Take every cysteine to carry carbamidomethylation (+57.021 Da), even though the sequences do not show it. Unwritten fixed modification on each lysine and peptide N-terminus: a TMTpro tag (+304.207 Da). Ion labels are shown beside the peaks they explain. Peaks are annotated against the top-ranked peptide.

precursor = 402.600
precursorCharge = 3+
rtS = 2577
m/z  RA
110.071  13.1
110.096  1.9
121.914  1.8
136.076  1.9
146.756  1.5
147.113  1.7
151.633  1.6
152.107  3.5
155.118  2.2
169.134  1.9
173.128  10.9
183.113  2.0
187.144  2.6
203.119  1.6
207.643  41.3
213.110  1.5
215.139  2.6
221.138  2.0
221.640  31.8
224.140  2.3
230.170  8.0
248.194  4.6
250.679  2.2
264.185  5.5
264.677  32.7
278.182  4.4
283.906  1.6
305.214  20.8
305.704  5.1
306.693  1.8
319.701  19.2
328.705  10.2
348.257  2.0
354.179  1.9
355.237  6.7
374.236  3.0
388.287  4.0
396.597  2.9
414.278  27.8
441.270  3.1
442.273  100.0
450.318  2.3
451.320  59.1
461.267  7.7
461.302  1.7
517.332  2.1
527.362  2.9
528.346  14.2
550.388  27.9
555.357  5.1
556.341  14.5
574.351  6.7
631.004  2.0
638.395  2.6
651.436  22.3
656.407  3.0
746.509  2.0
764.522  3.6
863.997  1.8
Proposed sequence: no confident match

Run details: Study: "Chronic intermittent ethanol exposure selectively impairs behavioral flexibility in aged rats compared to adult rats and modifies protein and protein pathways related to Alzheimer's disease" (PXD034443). This sample is of Rattus norvegicus origin. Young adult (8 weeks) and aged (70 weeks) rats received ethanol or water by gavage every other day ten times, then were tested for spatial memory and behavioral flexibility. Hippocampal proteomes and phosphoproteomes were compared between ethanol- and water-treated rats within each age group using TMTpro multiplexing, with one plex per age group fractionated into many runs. Protease for the digest: trypsin. What were the spectra measured on? Q Exactive HF.